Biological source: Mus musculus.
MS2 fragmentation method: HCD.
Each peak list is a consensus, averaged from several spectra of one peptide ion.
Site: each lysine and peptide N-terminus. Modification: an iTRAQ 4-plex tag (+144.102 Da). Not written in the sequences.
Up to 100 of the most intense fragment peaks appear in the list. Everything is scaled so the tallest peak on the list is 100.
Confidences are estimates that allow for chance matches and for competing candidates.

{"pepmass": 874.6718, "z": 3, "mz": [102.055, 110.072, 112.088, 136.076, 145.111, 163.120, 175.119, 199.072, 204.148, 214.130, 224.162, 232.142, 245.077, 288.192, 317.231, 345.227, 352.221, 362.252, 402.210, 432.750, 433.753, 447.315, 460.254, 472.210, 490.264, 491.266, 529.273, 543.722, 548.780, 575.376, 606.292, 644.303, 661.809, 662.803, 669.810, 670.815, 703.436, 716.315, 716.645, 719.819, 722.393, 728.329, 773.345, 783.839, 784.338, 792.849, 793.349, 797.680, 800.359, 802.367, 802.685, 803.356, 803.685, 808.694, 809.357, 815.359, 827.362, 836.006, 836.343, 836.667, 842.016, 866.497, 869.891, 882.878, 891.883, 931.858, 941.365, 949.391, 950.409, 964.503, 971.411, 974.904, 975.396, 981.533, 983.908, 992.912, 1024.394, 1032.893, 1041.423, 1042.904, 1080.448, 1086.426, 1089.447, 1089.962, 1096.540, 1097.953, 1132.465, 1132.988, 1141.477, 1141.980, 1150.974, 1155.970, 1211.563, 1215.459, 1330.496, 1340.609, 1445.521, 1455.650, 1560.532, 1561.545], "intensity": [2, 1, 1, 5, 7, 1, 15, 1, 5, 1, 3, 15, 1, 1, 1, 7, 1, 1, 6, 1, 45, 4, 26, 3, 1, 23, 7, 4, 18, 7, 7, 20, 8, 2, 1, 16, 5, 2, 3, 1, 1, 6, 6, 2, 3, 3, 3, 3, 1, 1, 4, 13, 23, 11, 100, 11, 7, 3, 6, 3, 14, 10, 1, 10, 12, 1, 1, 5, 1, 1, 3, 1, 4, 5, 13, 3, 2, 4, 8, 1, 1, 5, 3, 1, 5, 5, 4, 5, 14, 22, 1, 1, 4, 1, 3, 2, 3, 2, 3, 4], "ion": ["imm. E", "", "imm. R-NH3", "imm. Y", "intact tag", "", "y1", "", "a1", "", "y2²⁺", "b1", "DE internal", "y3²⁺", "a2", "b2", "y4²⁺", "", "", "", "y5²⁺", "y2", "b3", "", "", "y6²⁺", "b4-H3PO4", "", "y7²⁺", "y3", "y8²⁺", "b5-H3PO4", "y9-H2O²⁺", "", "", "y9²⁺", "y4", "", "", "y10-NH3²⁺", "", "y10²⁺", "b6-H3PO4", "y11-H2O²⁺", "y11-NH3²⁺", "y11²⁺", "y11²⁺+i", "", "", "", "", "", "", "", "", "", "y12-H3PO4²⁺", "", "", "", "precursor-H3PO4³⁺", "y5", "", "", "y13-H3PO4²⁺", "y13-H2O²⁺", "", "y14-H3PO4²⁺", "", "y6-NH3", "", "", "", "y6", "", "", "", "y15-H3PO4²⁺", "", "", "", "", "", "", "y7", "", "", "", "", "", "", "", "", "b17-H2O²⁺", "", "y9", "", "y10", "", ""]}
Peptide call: SLDS[Phospho]DES[Phospho]EDEDDDYQQKR
Certainty: 0.99
Modifications: phosphorylation on S4 and phosphorylation on S7
Chemical formula: C93[13C]6H154N26[15N]2O51P2
Calculated monoisotopic mass: 2620.9935 Da
Bonds covered: 14 of 17
From protein: 28 kDa heat- and acid-stable phosphoprotein (Pdap1, Q3UHX2)
Protein positions: 57-74
Taxon: Mus musculus
Order not fixed by the main ion series: S4-S7